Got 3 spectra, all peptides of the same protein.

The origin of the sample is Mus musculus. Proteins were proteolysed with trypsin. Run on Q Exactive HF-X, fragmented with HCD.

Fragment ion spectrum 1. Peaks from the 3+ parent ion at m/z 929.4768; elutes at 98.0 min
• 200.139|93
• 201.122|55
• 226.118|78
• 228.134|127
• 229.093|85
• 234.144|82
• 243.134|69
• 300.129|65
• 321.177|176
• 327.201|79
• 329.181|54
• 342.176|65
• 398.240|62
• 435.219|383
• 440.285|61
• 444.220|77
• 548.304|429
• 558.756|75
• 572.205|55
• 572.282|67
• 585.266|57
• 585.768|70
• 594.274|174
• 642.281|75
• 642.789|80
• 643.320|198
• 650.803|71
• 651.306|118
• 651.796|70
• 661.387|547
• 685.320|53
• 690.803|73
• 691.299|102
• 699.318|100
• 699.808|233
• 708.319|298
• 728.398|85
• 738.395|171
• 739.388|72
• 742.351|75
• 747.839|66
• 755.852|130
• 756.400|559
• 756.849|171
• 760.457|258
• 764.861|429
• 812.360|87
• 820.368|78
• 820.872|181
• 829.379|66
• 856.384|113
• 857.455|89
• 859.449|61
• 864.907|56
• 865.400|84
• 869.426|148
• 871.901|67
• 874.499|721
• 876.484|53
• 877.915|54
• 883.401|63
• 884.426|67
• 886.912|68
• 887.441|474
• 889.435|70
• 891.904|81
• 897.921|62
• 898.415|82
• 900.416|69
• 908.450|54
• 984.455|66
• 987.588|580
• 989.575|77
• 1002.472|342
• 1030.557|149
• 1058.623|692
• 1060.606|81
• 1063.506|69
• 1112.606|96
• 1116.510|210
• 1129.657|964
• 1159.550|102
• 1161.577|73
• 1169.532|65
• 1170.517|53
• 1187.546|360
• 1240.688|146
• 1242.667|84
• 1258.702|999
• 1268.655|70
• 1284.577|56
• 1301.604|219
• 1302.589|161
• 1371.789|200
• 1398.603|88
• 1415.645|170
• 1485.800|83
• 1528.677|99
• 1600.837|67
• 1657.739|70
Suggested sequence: EASRQALMDNANNLEAALNVLLNSSK (near certain, 99%)
Explained peaks:
234.144	y2
321.177	y3
435.219	y4
548.304	y5
661.387	y6
760.457	y7
874.499	y8
987.588	y9
1058.623	y10
1129.657	y11
1258.702	y12
1371.789	y13
444.220	b4
572.282	b5
643.320	b6
756.400	b7
887.441	b8
1002.472	b9
1116.510	b10
558.756	b10^2
1187.546	b11
594.274	b11^2
1301.604	b12
651.306	b12^2
1415.645	b13
708.319	b13^2
764.861	b14^2
1657.739	b15
829.379	b15^2
864.907	b16^2
900.416	b17^2
1063.506	b20^2
1240.688	y12-H2O
738.395	b7-H2O
869.426	b8-H2O
984.455	b9-H2O
1169.532	b11-H2O
1170.517	b11-NH3
585.266	b11-H2O^2
585.768	b11-NH3^2
1284.577	b12-NH3
642.789	b12-NH3^2
1398.603	b13-NH3
699.318	b13-H2O^2
699.808	b13-NH3^2
755.852	b14-H2O^2
820.368	b15-H2O^2
820.872	b15-NH3^2
856.384	b16-NH3^2
891.904	b17-NH3^2
859.449	a8
1159.550	a11
200.139	NL-CO internal
228.134	NL internal
229.093	NN internal
243.134	LE internal
300.129	NAN internal
327.201	LNV internal
342.176	NNL internal
398.240	ALNV internal
440.285	LNVL internal

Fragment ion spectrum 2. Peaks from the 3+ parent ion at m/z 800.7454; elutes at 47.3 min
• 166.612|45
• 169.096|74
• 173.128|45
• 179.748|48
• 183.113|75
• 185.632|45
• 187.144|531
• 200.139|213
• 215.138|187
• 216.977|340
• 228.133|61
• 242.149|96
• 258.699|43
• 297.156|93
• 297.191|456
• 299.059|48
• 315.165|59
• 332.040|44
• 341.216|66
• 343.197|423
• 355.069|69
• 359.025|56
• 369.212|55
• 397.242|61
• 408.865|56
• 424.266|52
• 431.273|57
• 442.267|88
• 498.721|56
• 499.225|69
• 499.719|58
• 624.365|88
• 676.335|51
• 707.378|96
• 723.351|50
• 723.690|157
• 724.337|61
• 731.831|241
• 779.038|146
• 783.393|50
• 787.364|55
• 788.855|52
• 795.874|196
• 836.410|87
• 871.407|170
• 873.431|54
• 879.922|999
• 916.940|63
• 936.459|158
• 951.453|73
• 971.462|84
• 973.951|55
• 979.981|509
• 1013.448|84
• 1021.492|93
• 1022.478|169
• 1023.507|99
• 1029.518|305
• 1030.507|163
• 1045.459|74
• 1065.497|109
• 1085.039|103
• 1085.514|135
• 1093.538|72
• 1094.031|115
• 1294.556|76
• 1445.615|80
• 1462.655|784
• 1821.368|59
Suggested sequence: TLQVSLPAKPANDNDEFEKQR (near certain, 99%)
Explained peaks:
431.273	y3
707.378	y5
836.410	y6
951.453	y7
1065.497	y8
1294.556	y10
1462.655	y12
731.831	y12^2
795.874	y13^2
879.922	y15^2
936.459	y16^2
979.981	y17^2
1029.518	y18^2
1093.538	y19^2
215.138	b2
343.197	b3
442.267	b4
1445.615	y12-NH3
787.364	y13-NH3^2
871.407	y15-NH3^2
971.462	y17-NH3^2
1085.039	y19-NH3^2
624.365	b6-H2O
187.144	a2
169.096	PA internal
200.139	AK internal
228.133	QV internal
242.149	LQ internal
297.156	QVS-H2O internal
297.191	PAK internal
315.165	QVS internal
341.216	LQV internal
369.212	SLPA internal
397.242	VSLP internal
1094.031	y19^2 iso1

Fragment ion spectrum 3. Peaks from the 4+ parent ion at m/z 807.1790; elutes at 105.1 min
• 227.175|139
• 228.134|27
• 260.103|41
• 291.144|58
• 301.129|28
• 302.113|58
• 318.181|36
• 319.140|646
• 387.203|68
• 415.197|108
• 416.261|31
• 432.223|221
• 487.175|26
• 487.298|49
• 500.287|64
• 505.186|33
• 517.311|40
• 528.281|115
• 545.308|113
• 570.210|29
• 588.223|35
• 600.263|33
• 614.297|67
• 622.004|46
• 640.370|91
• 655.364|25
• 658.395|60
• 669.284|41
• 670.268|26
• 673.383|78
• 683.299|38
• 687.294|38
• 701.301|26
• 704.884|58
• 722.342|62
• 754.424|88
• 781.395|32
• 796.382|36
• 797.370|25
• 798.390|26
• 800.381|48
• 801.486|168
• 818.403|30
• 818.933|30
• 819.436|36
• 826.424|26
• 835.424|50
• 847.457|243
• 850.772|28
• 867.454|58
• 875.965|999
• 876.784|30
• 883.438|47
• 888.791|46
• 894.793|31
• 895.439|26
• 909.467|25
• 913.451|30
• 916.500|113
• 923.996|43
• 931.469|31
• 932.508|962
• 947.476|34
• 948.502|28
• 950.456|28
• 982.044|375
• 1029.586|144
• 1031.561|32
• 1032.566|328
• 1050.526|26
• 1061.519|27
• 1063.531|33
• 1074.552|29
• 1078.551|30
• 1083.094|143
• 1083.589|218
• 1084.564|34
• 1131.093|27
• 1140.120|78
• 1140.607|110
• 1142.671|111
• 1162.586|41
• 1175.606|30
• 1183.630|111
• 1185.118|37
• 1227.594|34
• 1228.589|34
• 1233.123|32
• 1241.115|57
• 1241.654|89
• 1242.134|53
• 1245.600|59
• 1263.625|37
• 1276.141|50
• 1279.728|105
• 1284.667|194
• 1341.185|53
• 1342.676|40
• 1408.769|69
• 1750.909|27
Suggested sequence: NGFLLLSDSNTTVLGGEVEHLIDKWALQR (near certain, 99%)
Explained peaks:
416.261	y3
487.298	y4
673.383	y5
801.486	y6
916.500	y7
1029.586	y8
1142.671	y9
1279.728	y10
640.370	y10^2
1408.769	y11
704.884	y11^2
754.424	y12^2
818.933	y13^2
847.457	y14^2
1750.909	y15
875.965	y15^2
932.508	y16^2
622.004	y16^3
982.044	y17^2
1032.566	y18^2
1083.094	y19^2
1140.120	y20^2
1183.630	y21^2
1284.667	y23^2
1341.185	y24^2
319.140	b3
432.223	b4
545.308	b5
658.395	b6
947.476	b9
1061.519	b10
1162.586	b11
1263.625	b12
867.454	y15-NH3^2
923.996	y16-NH3^2
1131.093	y20-H2O^2
1276.141	y23-NH3^2
301.129	b3-H2O
302.113	b3-NH3
415.197	b4-NH3
528.281	b5-NH3
1245.600	b12-H2O
291.144	a3
517.311	a5
227.175	LL internal
228.134	LGG internal
318.181	GFL internal
819.436	y13^2 iso1
1083.589	y19^2 iso1

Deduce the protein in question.
Tudor domain-containing protein 3 (Tdrd3, Q91W18).

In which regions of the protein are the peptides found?
NGFLLLSDSNTTVLGGEVEHLIDKWALQR (137-165), TLQVSLPAKPANDNDEFEKQR (207-227), EASRQALMDNANNLEAALNVLLNSSK (303-328).

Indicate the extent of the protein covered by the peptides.
Coverage by residue: 76 of 743 (10%).